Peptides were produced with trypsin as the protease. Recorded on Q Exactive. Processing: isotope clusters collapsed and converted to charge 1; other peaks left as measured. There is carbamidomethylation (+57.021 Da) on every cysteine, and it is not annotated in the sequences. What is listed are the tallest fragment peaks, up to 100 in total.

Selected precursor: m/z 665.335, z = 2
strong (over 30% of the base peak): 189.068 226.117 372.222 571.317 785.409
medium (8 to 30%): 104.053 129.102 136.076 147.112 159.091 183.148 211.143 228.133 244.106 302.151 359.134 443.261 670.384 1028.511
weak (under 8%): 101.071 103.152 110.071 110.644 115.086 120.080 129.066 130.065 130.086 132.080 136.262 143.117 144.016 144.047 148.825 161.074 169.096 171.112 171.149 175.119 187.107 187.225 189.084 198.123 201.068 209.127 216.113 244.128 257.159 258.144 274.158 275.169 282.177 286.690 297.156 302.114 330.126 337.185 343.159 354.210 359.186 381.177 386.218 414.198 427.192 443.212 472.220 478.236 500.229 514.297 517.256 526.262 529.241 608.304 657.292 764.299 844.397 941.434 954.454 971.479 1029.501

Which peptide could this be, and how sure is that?
MGLGWDVGAAPQK, near certain, 99%

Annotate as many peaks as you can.
  147.112 y1
  275.169 y2
  372.222 y3
  443.261 y4
  514.297 y5
  571.317 y6
  670.384 y7
  785.409 y8
  1028.511 y10
  189.068 b2
  302.151 b3
  129.102 y1-H2O
  130.086 y1-NH3
  257.159 y2-H2O
  258.144 y2-NH3
  354.210 y3-H2O
  954.454 y9-NH3
  161.074 a2
  274.158 a3
  129.066 int GA
  143.117 int GL-CO
  169.096 int AP
  171.112 int GL
  198.123 int PQ-CO
  216.113 int GW-CO
  226.117 int PQ
  228.133 int GLG
  244.106 int GW
  297.156 int APQ
  302.114 int WD
  343.159 int DVGA
  359.134 int GWD
  472.220 int LGWD
  101.071 Imm-Q
  104.053 Imm-M
  159.091 Imm-W